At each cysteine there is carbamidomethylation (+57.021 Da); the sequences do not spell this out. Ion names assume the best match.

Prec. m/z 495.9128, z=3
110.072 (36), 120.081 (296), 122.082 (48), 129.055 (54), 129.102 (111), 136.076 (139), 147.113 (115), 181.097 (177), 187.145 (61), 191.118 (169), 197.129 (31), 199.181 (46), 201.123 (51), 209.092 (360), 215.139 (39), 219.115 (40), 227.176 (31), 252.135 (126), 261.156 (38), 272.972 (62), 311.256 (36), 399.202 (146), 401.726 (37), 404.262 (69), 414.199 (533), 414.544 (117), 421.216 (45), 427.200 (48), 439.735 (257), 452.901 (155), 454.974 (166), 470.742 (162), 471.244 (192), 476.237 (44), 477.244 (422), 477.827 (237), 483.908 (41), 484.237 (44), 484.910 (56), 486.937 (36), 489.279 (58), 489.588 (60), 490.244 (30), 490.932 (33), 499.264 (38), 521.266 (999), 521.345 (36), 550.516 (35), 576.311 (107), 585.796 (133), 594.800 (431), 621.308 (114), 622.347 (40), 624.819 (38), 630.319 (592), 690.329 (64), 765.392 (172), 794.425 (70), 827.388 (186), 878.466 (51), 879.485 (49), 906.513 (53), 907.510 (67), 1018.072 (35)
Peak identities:
ion	m/z
immonium H	110.072
immonium F	120.081
y1-18	129.102
y1	147.113
internal TI-28	187.145
internal AF-28	191.118
internal TI-18	197.129
b2-18	209.092
internal TI	215.139
internal AF	219.115
y7^2	414.199
b4-18	427.200
y12^3	452.901
y8^2	470.742
y8^2 isotope	471.244
y4	476.237
internal FTIH	499.264
y9^2	521.266
y10-18^2	585.796
y10^2	594.800
y11-18^2	621.308
y11^2	630.319
y6	690.329
y7	827.388
Interpretation: Q(+0.98)PAFTIHVDEAEK, 99%
Modifications: deamidation on Q1 | Elemental formula: C66H100N16O23 | Error: +1.2 ppm | Matched intensity: 59% | Source protein: Cyclin-A2 (CCNA2, P20248) | Protein's organism: Homo sapiens | Stretches of unproven order: V8-D9, E10-E12

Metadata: The sample analysed here came from Homo sapiens. Protease: trypsin. MS2 fragmentation method: HCD.